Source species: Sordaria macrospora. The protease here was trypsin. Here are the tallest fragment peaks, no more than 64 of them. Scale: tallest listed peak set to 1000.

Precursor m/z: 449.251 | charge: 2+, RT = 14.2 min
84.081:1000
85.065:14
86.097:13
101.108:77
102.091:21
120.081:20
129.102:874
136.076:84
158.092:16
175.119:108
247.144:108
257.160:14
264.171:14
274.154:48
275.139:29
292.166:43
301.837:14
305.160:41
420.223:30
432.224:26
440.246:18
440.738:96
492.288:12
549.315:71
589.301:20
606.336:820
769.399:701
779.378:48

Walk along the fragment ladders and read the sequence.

The precursor, m/z 449.251 with charge state 2+, has neutral mass 896.487 Da.

y ions read from the C-terminal end; the starting point is water plus a proton (19.018):
y1 175.119: +156.101 = R
y(n) 492.288: +317.169 = a stretch of undetermined residues
y(n) 549.315: +57.027 = G
y(n) 606.336: +57.021 = G
y(n) 769.399: +163.063 = Y
Last y ion to whole peptide (MH+): 128.10 = K

Result: KYGG{317.169}R, incomplete where a mass is shown.

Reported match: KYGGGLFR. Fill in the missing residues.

GLF weighs 317.174, for the gap of 317.169.
Its calculated mass is 896.487 Da, and the precursor gives 896.487.

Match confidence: firm, 99%
Peak labels:
m/z 84.08: Imm-K-NH3
m/z 86.10: Imm-L/I
m/z 101.11: a1
m/z 120.08: Imm-F
m/z 136.08: Imm-Y
m/z 158.09: y1-NH3
m/z 175.12: y1
m/z 264.17: a2
m/z 274.15: b2-H2O
m/z 275.14: b2-NH3
m/z 292.17: b2
m/z 305.16: y2-NH3
m/z 440.25: precursor-H2O++
m/z 440.74: precursor-NH3++
m/z 492.29: y4
m/z 549.32: y5
m/z 606.34: y6
m/z 769.40: y7